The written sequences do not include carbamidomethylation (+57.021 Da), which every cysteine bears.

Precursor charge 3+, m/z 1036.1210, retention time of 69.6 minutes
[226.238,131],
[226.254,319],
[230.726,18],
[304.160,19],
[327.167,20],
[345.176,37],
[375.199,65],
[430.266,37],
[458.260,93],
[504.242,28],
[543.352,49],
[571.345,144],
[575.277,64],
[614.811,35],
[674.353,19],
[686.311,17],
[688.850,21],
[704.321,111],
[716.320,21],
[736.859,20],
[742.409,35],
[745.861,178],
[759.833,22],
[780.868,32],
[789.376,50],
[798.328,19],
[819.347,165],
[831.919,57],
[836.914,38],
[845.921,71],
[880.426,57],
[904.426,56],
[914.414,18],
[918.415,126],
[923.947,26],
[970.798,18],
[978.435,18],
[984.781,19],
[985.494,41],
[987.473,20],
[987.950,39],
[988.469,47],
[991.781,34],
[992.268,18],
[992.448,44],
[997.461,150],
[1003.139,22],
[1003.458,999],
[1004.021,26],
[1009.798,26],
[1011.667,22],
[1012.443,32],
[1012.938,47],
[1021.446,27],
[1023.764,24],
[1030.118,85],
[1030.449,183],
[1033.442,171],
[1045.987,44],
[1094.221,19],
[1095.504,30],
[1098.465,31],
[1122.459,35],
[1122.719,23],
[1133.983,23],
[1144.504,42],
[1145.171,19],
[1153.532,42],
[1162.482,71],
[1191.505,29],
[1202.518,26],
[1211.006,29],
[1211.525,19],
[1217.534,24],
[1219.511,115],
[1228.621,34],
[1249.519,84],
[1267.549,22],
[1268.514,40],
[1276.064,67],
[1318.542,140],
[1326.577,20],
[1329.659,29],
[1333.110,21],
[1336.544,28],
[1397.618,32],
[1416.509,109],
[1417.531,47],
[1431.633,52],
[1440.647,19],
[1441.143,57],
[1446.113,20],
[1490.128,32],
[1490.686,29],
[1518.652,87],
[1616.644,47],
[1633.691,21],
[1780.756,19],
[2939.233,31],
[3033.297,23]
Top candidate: KSEIIGNQDKDFDSIS[+79.9663]SEDVDEAEAER - very strong, 98%
Modifications: phosphorylation on S16
Calculated monoisotopic mass: 3105.3299 Da
Bonds covered: 20 of 26
Order not shown by the fragments: K1-S2, G6-N7, Q8-D9, K10-D11, F12-D13, E26-R27
Peak identities: 304.16 y2+, 327.17 b3-H2O+, 345.18 b3+, 375.20 y3+, 430.27 a4+, 458.26 b4+, 504.24 y4+, 543.35 a5+, 571.35 b5+, 575.28 y5+, 614.81 b11++, 686.31 y6-H2O+, 704.32 y6+, 716.32 y13-H3PO4++, 736.86 b13-H2O++, 742.41 b7+, 745.86 b13++, 759.83 y14-H3PO4++, 780.87 b14-NH3++, 789.38 b14++, 819.35 y7+, 836.91 b15-H2O++, 845.92 b15++, 880.43 b16-H3PO4++, 918.42 y8+, 923.95 b17-H3PO4++, 985.49 b9+, 988.47 b18-H3PO4++, 1003.46 precursor-H3PO4+++, 1012.44 y18-H3PO4++, 1012.94 y18-H3PO4++ isotope, 1030.12 precursor-H2O+++, 1030.45 precursor-NH3+++, 1033.44 y9+, 1045.99 b19-H3PO4++, 1095.50 b20-H3PO4++, 1133.98 y20-H3PO4++, 1144.50 b20++, 1162.48 y10+, 1219.51 y22-H3PO4++, 1228.62 b11+, 1249.52 y11+, 1268.51 y22++, 1276.06 y23-H3PO4++, 1318.54 y12-H3PO4+, 1416.51 y12+, 1431.63 y13-H3PO4+, 1440.65 y26-H3PO4++, 1441.14 y26-H3PO4++ isotope, 1446.11 y25++, 1518.65 y14-H3PO4+, 1616.64 y14+, 1633.69 y15-H3PO4+, 1780.76 y16-H3PO4+

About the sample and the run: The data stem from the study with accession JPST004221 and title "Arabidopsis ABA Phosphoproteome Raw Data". Sample species: Arabidopsis thaliana. Sample details: strain: Col-0; genotype: wild type; material: root; treatment: abscisic acid (ABA); dose: 50 µM; time: 0 min; extract: phosphopeptide enrichment (HAMMOC). Proteolysis was carried out with trypsin. Spectra were acquired by HCD fragmentation; the instrument was Q Exactive.